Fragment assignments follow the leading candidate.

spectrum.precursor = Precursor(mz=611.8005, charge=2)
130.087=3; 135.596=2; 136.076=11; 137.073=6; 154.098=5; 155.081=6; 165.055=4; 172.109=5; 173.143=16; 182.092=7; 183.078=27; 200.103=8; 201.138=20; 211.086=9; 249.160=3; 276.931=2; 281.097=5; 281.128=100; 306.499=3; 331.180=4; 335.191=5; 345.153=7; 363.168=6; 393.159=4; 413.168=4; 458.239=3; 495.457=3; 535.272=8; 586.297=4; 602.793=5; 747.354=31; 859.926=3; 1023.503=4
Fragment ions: y3 (335.191); y5 (535.272); y7 (747.354); y9 (1023.503); b2 (200.103); b3 (363.168); y1-NH3 (130.087); b2-H2O (182.092); b2-NH3 (183.078); b3-H2O (345.153); b4-H2O (458.239); a2 (172.109); precursor-H2O^2 (602.793); internal-PDAE (413.168); imm. Y (136.076)
Best match: QAYIPDAETSK (confidence 0.99)
Modified residues: none
Formula: C53H83N13O20
Matched intensity: 40%
Bonds covered: 5 of 10
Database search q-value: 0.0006
From protein: Uncharacterized protein (LOC112282695, A0A2K1KIX7)
Position in protein: 86-96
Organism: Physcomitrium patens
Residues the ladder does not order: Q1-A2, P5-D6, A7-E8, T9-K11

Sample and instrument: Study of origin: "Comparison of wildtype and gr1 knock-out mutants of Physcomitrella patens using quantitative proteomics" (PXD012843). Organism of origin: Physcomitrium patens. Proteolysis was carried out with trypsin. How were the spectra acquired? On Q Exactive, using HCD.